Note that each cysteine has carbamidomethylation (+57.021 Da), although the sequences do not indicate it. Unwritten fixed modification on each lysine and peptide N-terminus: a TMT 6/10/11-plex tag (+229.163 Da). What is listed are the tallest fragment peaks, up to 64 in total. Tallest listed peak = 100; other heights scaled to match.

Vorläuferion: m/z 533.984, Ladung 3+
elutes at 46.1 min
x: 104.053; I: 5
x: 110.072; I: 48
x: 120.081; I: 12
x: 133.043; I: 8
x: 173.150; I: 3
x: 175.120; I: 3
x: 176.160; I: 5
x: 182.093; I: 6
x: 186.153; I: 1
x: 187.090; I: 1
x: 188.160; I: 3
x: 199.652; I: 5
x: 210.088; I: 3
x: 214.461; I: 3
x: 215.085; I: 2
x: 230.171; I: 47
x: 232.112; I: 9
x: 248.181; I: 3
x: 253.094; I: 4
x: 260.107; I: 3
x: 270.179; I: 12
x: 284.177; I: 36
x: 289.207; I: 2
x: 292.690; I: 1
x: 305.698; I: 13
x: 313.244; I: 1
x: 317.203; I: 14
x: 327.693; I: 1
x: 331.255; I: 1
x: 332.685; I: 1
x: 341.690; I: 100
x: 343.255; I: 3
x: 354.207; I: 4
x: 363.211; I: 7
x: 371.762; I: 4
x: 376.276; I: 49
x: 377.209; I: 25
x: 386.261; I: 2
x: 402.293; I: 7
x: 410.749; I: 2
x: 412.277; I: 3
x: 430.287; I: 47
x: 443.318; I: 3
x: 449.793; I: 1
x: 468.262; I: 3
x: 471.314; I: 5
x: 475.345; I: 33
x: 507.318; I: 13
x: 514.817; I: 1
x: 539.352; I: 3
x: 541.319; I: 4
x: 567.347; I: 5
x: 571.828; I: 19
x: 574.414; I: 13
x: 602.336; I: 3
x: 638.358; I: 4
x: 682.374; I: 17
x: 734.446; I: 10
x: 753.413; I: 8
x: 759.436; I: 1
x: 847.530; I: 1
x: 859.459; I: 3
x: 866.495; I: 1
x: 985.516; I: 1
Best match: SLHDALCVVK 99%
PTMs: only the fixed ones; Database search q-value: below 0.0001; Order not fixed by the main ion series: none
Peak annotations:
x: 104.053; I: 5; ion: n/a
x: 110.072; I: 48; ion: Imm-H
x: 120.081; I: 12; ion: n/a
x: 133.043; I: 8; ion: Imm-C(cam)
x: 173.150; I: 3; ion: n/a
x: 175.120; I: 3; ion: n/a
x: 176.160; I: 5; ion: n/a
x: 182.093; I: 6; ion: n/a
x: 186.153; I: 1; ion: n/a
x: 187.090; I: 1; ion: n/a
x: 188.160; I: 3; ion: n/a
x: 199.652; I: 5; ion: n/a
x: 210.088; I: 3; ion: n/a
x: 214.461; I: 3; ion: n/a
x: 215.085; I: 2; ion: n/a
x: 230.171; I: 47; ion: tag ion
x: 232.112; I: 9; ion: int CV-CO
x: 248.181; I: 3; ion: n/a
x: 253.094; I: 4; ion: int HD
x: 260.107; I: 3; ion: int CV
x: 270.179; I: 12; ion: n/a
x: 284.177; I: 36; ion: b3^2
x: 289.207; I: 2; ion: a1
x: 292.690; I: 1; ion: n/a
x: 305.698; I: 13; ion: n/a
x: 313.244; I: 1; ion: n/a
x: 317.203; I: 14; ion: b1
x: 327.693; I: 1; ion: n/a
x: 331.255; I: 1; ion: n/a
x: 332.685; I: 1; ion: b4-H2O^2
x: 341.690; I: 100; ion: b4^2
x: 343.255; I: 3; ion: n/a
x: 354.207; I: 4; ion: n/a
x: 363.211; I: 7; ion: n/a
x: 371.762; I: 4; ion: n/a
x: 376.276; I: 49; ion: y1
x: 377.209; I: 25; ion: b5^2
x: 386.261; I: 2; ion: n/a
x: 402.293; I: 7; ion: a2
x: 410.749; I: 2; ion: n/a
x: 412.277; I: 3; ion: b2-H2O
x: 430.287; I: 47; ion: b2
x: 443.318; I: 3; ion: n/a
x: 449.793; I: 1; ion: n/a
x: 468.262; I: 3; ion: n/a
x: 471.314; I: 5; ion: n/a
x: 475.345; I: 33; ion: y2
x: 507.318; I: 13; ion: n/a
x: 514.817; I: 1; ion: n/a
x: 539.352; I: 3; ion: a3
x: 541.319; I: 4; ion: n/a
x: 567.347; I: 5; ion: b3
x: 571.828; I: 19; ion: n/a
x: 574.414; I: 13; ion: y3
x: 602.336; I: 3; ion: n/a
x: 638.358; I: 4; ion: n/a
x: 682.374; I: 17; ion: b4
x: 734.446; I: 10; ion: y4
x: 753.413; I: 8; ion: b5
x: 759.436; I: 1; ion: n/a
x: 847.530; I: 1; ion: y5
x: 859.459; I: 3; ion: n/a
x: 866.495; I: 1; ion: b6
x: 985.516; I: 1; ion: n/a

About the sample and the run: Sample organism: Mus musculus. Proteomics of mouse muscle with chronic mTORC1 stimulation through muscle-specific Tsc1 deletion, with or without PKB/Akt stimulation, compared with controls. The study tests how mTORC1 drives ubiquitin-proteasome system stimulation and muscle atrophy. Gastrocnemius or tibialis anterior lysed in SDC, trypsin digested, TMT 10-plex labeled, high-pH fractionated into 12 fractions; nanoLC (EASY-nLC 1000, C18, 90 min gradient) on Q Exactive HF, HCD. Recorded for this sample: material: skeletal muscle. The digestion used trypsin. MS/MS acquired on Q Exactive HF.